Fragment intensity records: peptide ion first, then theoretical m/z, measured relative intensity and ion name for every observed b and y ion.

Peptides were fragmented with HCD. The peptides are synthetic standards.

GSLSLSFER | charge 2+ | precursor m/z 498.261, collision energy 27
145.061	7	b2
175.119	5	y1
258.145	7	b3
304.162	4	y2
326.177	2	y5^2
345.177	13	b4
369.693	2	y6^2
426.235	10	y7^2
451.230	13	y3
458.261	3	b5
538.262	71	y4
651.346	50	y5
738.378	100	y6
851.462	13	y7

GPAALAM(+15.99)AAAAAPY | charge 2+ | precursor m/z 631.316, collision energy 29
155.081	1	b2
182.081	9	y1
226.119	1	b3
279.134	100	y2
297.156	1	b4
350.171	6	y3
410.240	2	b5
421.208	3	y4
481.277	3	b6
492.245	1	y5
563.282	1	y6
628.312	1	b7
699.349	2	b8
770.387	5	b9
841.424	7	b10
912.461	9	b11
965.476	2	y10
983.498	8	b12
1080.551	1	b13

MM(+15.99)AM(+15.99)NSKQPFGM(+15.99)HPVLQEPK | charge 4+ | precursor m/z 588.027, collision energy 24
244.166	28	y2
279.083	18	b2
350.120	4	b3
405.740	34	y7^2
413.666	4	b7^2
465.908	18	y12^3
474.269	2	y8^2
477.696	20	b8^2
497.156	3	b4
513.879	10	b13^3
526.222	2	b9^2
576.298	14	y10^2
579.252	7	b15^3
611.199	3	b5
614.351	6	y5
618.317	6	y16^3
649.832	8	y11^2
659.633	4	b17^3
667.329	10	y17^3
691.008	100	y18^3
698.231	6	b6
698.358	89	y12^2
702.647	12	b18^3
713.419	2	y6
740.020	52	y19^3
762.387	9	y13^2
770.314	8	b13^2
810.472	19	y7
826.326	11	b7
954.384	5	b8

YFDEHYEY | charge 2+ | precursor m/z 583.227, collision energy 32
182.081	88	y1
311.139	28	b2
346.637	4	b5^2
426.166	12	b3
428.161	3	y6^2
428.169	3	b6^2
474.187	10	y3
492.690	3	b7^2
501.696	1	y7^2
555.209	6	b4
611.246	57	y4
692.267	100	b5
740.289	23	y5
855.316	99	y6
855.331	99	b6
984.373	25	b7
1002.384	59	y7

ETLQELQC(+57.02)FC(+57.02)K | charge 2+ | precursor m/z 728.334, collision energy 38
147.113	21	y1
231.098	29	b2
307.143	100	y2
344.182	2	b3
454.212	61	y3
472.240	4	b4
601.283	2	b5
614.242	90	y4
742.301	34	y5
855.385	50	y6
984.428	43	y7
1112.486	11	y8
1225.570	7	y9

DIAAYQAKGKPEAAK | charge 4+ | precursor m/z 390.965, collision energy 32
147.113	33	y1
218.150	21	y2
229.118	36	b2
258.145	32	y5^2
289.187	29	y3
300.155	4	b3
343.201	3	y10^3
350.703	2	y7^2
371.193	2	b4
397.556	27	y11^3
414.751	17	y8^2
418.230	13	y4
421.235	13	y12^3
444.914	5	y13^3
450.269	47	y9^2
514.298	36	y10^2
515.282	86	y5
572.311	3	b11^2
595.830	100	y11^2
631.349	53	y12^2
643.377	8	y6
666.867	2	y13^2
700.399	65	y7
828.494	27	y8
899.531	42	y9
1027.589	3	y10

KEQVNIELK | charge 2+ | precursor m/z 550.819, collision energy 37
147.113	98	y1
258.145	18	b2
260.197	100	y2
300.161	7	b5^2
356.703	2	b6^2
358.221	1	y6^2
386.203	14	b3
389.239	26	y3
485.272	16	b4
502.324	18	y4
599.315	28	b5
616.366	30	y5
712.399	27	b6
715.435	21	y6
841.441	20	b7
843.493	21	y7
954.525	8	b8
972.536	27	y8

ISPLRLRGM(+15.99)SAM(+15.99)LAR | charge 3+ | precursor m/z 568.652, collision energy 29
175.119	100	y1
201.123	53	b2
246.156	8	y2
359.240	8	y3
418.777	24	b7^2
447.288	5	b8^2
506.276	3	y4
520.805	6	b9^2
564.321	27	b10^2
567.361	5	b5
577.313	15	y5
599.840	5	b11^2
673.358	17	b12^2
729.900	17	b13^2
752.416	9	y13^2
765.418	33	b14^2
868.402	3	y8

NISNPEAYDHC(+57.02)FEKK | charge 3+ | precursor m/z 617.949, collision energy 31
147.113	69	y1
228.134	37	b2
275.208	20	y2
404.250	7	y3
599.271	19	y9^2
711.349	14	y5
712.319	100	y11^2
769.341	11	y12^2
812.857	49	y13^2
848.408	25	y6
869.399	11	y14^2
963.435	12	y7
1126.499	15	y8
1197.536	18	y9

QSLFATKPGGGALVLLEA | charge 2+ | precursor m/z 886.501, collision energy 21
216.098	6	b2
219.098	15	y2
329.182	14	b3
332.182	23	y3
445.266	26	y4
476.250	12	b4
544.334	8	y5
547.287	11	b5
558.296	2	b12^2
614.838	12	b13^2
648.335	21	b6
657.418	3	y6
664.372	56	b14^2
720.914	100	b15^2
722.414	1	y15^2
776.430	37	b7
777.456	70	b16^2
778.956	2	y16^2
841.977	77	b17^2
930.504	2	b9
987.526	1	b10
996.572	43	y11
1044.547	1	b11
1115.584	3	b12
1124.667	9	y12
1225.715	13	y13
1228.668	10	b13
1296.752	10	y14
1327.737	30	b14
1440.821	18	b15
1443.821	9	y15
1553.905	6	b16
1556.905	2	y16

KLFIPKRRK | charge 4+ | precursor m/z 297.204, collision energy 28
228.826	4	y5^3
230.161	3	y3^2
242.186	3	b2
294.209	5	y4^2
303.214	1	y2
342.735	100	y5^2
389.255	23	b3
399.277	12	y6^2
472.811	17	y7^2

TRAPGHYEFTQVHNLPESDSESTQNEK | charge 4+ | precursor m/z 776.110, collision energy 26
147.113	7	y1
276.155	4	y2
310.667	26	b6^2
390.198	10	y3
392.198	20	b7^2
456.720	40	b8^2
461.709	3	y8^2
483.267	7	b5
508.916	27	b13^3
518.257	9	y4
530.254	15	b9^2
546.931	100	b14^3
580.778	5	b10^2
584.625	73	b15^3
619.305	11	y5
620.326	21	b6
644.807	12	b11^2
659.990	14	b17^3
675.786	40	y12^2
689.001	9	b18^3
694.341	16	b12^2
706.337	37	y6
727.343	23	b19^3
756.354	7	b20^3
762.871	16	b13^2
799.368	4	b21^3
819.892	35	b14^2
835.379	13	y7
876.434	52	b15^2
922.411	21	y8
989.482	11	b17^2
1021.967	6	y18^2
1037.438	9	y9
1059.501	5	b9
1090.511	8	b19^2
1095.501	12	y19^2
1124.470	21	y10
1160.022	6	y20^2
1241.554	4	y21^2
1242.065	8	b22^2
1253.513	3	y11
1350.566	62	y12
1387.675	7	b12
1463.650	4	y13